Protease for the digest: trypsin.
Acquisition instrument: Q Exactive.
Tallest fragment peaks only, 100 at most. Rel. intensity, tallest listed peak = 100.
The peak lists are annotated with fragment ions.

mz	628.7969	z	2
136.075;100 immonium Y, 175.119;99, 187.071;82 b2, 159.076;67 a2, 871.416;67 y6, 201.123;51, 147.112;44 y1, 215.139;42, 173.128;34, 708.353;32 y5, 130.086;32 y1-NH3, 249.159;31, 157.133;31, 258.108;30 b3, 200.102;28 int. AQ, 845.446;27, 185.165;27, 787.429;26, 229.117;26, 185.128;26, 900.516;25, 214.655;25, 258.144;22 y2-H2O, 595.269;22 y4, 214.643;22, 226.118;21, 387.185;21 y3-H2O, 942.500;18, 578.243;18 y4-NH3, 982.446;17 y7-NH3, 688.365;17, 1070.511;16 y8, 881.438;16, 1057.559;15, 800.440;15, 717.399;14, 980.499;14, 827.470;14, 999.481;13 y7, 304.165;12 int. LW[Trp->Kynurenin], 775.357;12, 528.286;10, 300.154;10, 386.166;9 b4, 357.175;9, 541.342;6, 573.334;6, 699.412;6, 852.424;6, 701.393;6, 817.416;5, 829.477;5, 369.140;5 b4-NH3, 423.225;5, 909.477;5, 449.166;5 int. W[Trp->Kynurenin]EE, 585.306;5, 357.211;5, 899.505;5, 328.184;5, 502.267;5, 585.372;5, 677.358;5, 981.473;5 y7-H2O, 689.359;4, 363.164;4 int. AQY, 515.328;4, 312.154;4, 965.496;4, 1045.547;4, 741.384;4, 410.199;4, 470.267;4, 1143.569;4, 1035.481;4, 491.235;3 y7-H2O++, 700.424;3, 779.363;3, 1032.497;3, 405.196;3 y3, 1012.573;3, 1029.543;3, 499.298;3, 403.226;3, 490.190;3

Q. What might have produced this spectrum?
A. DAAQYLW[Trp->Kynurenin]EEK [strong]

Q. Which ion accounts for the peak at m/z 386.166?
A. Ion: b4. m/z: 386.166. Corresponds to the first 4 residues (DAAQ), charge 1+.